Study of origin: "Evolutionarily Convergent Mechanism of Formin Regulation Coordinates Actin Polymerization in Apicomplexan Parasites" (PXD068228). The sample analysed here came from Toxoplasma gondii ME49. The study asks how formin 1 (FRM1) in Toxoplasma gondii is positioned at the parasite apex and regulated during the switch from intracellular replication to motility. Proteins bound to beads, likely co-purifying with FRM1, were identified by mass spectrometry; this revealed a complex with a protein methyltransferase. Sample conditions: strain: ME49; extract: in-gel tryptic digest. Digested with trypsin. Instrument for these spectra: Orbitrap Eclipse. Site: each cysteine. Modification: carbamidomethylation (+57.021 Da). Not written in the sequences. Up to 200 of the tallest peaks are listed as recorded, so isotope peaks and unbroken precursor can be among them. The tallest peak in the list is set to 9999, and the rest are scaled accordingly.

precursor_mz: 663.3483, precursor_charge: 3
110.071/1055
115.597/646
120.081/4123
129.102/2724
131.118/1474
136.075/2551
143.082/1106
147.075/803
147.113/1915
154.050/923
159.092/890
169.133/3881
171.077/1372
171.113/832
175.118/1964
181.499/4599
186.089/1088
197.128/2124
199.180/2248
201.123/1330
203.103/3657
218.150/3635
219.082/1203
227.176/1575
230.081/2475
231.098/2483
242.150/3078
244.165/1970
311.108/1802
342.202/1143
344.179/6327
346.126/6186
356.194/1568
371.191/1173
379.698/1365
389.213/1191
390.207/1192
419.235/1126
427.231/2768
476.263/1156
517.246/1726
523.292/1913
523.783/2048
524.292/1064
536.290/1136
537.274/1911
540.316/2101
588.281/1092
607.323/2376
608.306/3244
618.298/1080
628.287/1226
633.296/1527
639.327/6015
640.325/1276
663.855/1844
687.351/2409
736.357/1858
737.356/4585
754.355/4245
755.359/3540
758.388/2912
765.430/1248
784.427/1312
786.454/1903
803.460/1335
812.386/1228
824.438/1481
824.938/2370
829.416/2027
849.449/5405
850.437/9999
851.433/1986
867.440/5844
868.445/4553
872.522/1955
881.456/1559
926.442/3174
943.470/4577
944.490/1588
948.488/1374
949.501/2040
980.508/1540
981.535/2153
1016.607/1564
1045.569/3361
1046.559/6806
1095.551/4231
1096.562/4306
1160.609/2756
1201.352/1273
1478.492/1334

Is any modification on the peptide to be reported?
Yes, record oxidation on M6.

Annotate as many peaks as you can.
y1 (147.113); y2 (218.150); y4 (389.213); y5 (536.290); y6 (607.323); y7 (736.357); y8 (849.449); y10 (1045.569); y10++ (523.292); b2 (242.150); b3 (356.194); b4 (427.231); b5 (540.316); b6 (687.351); b7 (758.388); b8 (829.416); b9 (943.470); y1-H2O (129.102); y2-NH3 (201.123); b8-CH4SO (765.430); b9-NH3 (926.442); internal VLE (342.202); imm F (120.081)

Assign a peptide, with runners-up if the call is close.
IQNAIM(ox)AANPVLEAFGNAK, probability 99%

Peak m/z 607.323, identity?
The peak at m/z 607.323 comes from y6, that is, the last 6 residues (AFGNAK), charge 1+.